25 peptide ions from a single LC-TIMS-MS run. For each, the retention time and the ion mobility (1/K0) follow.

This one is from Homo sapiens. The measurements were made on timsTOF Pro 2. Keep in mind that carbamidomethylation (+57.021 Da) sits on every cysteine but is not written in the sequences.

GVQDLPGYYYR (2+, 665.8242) RT 60.2 min; 1/K0 = 0.977
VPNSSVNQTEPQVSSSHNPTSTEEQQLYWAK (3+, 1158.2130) RT 59.4 min; 1/K0 = 1.127
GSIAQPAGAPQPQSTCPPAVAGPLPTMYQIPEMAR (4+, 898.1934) RT 89.0 min; 1/K0 = 1.094
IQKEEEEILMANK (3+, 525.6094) RT 47.8 min; 1/K0 = 0.838
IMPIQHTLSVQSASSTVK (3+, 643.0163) RT 57.7 min; 1/K0 = 0.946
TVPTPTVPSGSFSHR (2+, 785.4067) RT 52.0 min; 1/K0 = 1.056
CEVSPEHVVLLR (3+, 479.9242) RT 57.1 min; 1/K0 = 0.862
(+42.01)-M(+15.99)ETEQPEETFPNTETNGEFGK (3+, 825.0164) RT 67.7 min; 1/K0 = 1.063
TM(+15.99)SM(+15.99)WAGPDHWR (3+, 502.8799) RT 46.5 min; 1/K0 = 0.807
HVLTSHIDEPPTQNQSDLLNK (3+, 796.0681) RT 52.7 min; 1/K0 = 0.965
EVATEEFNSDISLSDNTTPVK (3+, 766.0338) RT 70.8 min; 1/K0 = 0.985
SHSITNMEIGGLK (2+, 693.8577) RT 53.1 min; 1/K0 = 1.009
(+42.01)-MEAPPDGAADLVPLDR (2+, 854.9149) RT 87.6 min; 1/K0 = 1.087
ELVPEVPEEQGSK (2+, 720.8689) RT 56.3 min; 1/K0 = 1.002
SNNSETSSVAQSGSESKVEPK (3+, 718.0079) RT 29.2 min; 1/K0 = 0.974
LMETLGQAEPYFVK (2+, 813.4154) RT 75.4 min; 1/K0 = 1.074
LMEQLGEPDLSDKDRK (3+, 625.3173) RT 49.9 min; 1/K0 = 0.882
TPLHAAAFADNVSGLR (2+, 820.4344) RT 59.6 min; 1/K0 = 1.146
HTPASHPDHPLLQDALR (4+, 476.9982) RT 40.4 min; 1/K0 = 0.860
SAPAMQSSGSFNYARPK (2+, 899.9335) RT 43.0 min; 1/K0 = 1.224
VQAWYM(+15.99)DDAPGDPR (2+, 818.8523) RT 55.4 min; 1/K0 = 1.079
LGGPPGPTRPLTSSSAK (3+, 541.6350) RT 38.2 min; 1/K0 = 0.843
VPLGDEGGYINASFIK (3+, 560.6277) RT 77.0 min; 1/K0 = 0.858
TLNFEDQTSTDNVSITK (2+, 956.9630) RT 61.2 min; 1/K0 = 1.151
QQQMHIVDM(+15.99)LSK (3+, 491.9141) RT 46.9 min; 1/K0 = 0.826